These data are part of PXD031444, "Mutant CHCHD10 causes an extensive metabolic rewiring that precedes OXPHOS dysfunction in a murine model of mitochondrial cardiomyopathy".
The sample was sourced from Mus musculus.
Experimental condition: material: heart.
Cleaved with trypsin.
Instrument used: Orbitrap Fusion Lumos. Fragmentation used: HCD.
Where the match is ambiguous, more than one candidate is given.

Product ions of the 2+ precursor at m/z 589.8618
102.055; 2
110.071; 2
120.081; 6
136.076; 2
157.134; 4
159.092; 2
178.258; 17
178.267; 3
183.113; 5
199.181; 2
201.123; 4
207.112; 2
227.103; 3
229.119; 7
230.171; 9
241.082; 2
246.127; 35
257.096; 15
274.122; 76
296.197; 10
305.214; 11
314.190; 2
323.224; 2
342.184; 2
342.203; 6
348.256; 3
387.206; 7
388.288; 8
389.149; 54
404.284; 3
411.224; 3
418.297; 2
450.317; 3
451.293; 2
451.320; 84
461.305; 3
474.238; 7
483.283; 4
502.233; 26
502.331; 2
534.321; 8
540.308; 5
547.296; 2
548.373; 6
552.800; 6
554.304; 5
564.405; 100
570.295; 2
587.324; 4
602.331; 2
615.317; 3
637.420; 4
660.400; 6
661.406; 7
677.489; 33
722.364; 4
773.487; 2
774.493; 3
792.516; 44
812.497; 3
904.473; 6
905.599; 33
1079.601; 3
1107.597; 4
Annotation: y1 = 451.320 | y2 = 564.405 | y3 = 677.489 | y4 = 792.516 | y5 = 905.599 | b2 = 274.122 | b3 = 387.206 | b4 = 502.233 | b5 = 615.317 | a2 = 246.127 | a4 = 474.238 | a5 = 587.324 | internal-LD-CO = 201.123 | internal-LD = 229.119 | internal-LDI = 342.203 | internal-C[Carbamidomethyl]LD = 389.149 | cleaved tag = 305.214
Top candidate: IC[Carbamidomethyl]LDILK[TMTpro]
P(correct): 0.95
Not ruled out: none
Modified residues: carbamidomethylation on C2 and a TMTpro tag on K7 | Chemical formula: C47[13C]7H96N10[15N]2O14S | Intensity explained: 72% | Cleavages seen: 5 of 6 | Precursor neutral mass: 1177.709 Da